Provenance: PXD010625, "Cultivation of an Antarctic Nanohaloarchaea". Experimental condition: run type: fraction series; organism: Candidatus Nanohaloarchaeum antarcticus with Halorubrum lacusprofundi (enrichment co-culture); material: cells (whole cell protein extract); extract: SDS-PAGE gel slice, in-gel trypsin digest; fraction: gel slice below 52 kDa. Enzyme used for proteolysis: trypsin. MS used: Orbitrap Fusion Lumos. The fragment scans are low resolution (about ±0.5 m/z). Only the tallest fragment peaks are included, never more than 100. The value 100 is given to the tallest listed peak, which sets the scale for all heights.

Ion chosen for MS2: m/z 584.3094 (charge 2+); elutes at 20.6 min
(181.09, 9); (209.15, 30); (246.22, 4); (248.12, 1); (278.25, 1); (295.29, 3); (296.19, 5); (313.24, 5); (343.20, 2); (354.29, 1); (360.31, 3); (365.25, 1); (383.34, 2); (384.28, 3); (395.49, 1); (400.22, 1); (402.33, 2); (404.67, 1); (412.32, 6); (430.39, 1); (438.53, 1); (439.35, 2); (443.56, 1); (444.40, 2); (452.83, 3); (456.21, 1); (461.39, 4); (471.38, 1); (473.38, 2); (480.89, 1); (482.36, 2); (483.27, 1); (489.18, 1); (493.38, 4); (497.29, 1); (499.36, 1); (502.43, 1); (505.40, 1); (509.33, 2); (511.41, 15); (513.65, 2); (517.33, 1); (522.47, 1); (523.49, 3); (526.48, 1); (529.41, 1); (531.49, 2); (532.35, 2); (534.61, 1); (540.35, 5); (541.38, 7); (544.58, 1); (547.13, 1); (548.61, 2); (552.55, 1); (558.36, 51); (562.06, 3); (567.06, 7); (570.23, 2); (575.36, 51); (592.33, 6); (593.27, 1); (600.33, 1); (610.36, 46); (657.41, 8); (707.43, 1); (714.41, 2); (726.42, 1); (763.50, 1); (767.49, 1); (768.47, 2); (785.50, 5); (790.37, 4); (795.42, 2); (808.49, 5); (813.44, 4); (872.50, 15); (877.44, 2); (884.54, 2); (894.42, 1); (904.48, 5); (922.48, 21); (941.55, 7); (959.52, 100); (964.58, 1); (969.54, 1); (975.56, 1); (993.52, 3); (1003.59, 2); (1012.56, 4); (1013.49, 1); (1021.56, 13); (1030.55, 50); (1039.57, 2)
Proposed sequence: HASSQVPTNVK
Posterior probability: 99%
Calculated monoisotopic mass: 1166.6044 Da
Precursor error: -0.1 ppm
Precursor neutral mass: 1166.604 Da
Order taken from the database: none
Peak annotations:
mz,ion
181.09,a2
209.15,b2
246.22,y2
296.19,b3
360.31,y3
383.34,b4
461.39,y4
493.38,b5-18
511.41,b5 or b10^2+
540.35,y5-18
541.38,y5-17
558.36,y5
575.36,parent-18^2+
592.33,b6-18
610.36,b6
657.41,y6
768.47,y7-17
785.50,y7
790.37,b8-18
808.49,b8
872.50,y8
904.48,b9-18
922.48,b9
941.55,y9-18
959.52,y9
993.52,a10
1003.59,b10-18
1012.56,y10-18
1013.49,y10-18 iso1
1021.56,b10
1030.55,y10